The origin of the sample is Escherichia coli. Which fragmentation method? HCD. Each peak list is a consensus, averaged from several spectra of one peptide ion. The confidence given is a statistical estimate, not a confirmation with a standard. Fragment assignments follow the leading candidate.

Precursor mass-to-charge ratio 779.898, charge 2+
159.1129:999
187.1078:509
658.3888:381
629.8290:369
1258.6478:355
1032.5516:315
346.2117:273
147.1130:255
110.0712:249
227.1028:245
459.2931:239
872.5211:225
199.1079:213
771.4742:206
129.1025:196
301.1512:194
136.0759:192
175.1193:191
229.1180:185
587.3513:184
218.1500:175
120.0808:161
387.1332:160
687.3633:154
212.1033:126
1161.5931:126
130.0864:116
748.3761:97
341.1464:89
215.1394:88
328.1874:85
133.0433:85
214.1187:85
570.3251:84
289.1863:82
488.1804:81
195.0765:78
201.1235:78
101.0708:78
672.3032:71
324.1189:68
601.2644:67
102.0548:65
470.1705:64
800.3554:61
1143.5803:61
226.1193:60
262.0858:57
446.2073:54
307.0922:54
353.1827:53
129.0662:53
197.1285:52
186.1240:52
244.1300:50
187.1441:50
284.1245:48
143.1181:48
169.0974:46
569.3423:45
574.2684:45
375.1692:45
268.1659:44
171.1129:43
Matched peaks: 147.1130 = y1 +K; 218.1500 = y2 +A; 289.1863 = y3 +A; 346.2117 = y4 +G; 459.2931 = y5 +L; 587.3513 = y6 +Q; 658.3888 = y7 +A; 771.4742 = y8 +L; 872.5211 = y9 +T; 1032.5516 = y10 +C(+57.02); 1161.5931 = y11 +E; 1258.6478 = y12 +P; 629.8290 = y12^2+; 187.1078 = b2 +SV; 301.1512 = b3 +N; 129.1025 = y1-18; 130.0864 = y1-17; 201.1235 = y2-17; 570.3251 = y6-17; 1143.5803 = y11-18; 169.0974 = b2-18; 284.1245 = b3-17; 159.1129 = a2; 129.0662 = int GA; 143.1181 = int LG-28; 171.1129 = int LG; 186.1240 = int VN-28; 187.1441 = int TL-28; 197.1285 = int TL-18; 199.1079 = int PE-28; 212.1033 = int NP; 214.1187 = int VN; 215.1394 = int TL; 227.1028 = int PE; 262.0858 = int C(+57.02)T; 341.1464 = int NPE; 375.1692 = int C(+57.02)TL; 387.1332 = int PEC(+57.02); 446.2073 = int C(+57.02)TLA; 488.1804 = int PEC(+57.02)T; 601.2644 = int PEC(+57.02)TL; 672.3032 = int PEC(+57.02)TLA; 101.0708 = immonium Q; 102.0548 = immonium E; 133.0433 = immonium C(cam)
Assignment: SVNPEC(+57.02)TLAQLGAAK 0.99
Modifications: carbamidomethylation on C6
Elemental formula: C65H111N19O23S
Theoretical neutral mass: 1557.7821 Da
Intensity explained: 79%
Bonds covered: 13 of 14
Organism: Escherichia coli
Residues whose order the peaks leave open: S1-V2